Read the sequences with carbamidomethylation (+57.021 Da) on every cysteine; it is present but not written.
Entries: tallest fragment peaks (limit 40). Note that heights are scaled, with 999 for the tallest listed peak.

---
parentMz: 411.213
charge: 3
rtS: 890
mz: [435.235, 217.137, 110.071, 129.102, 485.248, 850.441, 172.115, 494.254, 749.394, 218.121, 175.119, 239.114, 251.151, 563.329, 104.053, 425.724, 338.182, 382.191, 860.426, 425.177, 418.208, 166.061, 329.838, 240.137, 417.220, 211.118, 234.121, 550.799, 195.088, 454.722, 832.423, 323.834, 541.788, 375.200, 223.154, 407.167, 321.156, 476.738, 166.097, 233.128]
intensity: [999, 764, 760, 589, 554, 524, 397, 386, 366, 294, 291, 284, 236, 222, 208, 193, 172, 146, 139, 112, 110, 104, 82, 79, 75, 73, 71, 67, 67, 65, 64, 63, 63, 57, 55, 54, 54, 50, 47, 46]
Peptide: MIHTGEKPYR [0.99]
Explained intensity: 79%
Peak assignments:
ion	m/z
y1	175.119
y2	338.182
y3	435.235
y3++	218.121
y4	563.329
y6	749.394
y6++	375.200
y7	850.441
y7++	425.724
y8++	494.254
y8+++	329.838
y9++	550.799
b3	382.191
y2-NH3	321.156
y3-NH3	418.208
y7-H2O	832.423
y8-H2O++	485.248
y9-H2O++	541.788
a2	217.137
internal HT-CO	211.118
internal IH-CO	223.154
internal HT	239.114
internal IH	251.151
internal HTGE	425.177
Imm-M	104.053
Imm-H	110.071

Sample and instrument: Experimental condition: run type: standard. Fragmentation by HCD. Source: synthetic peptides.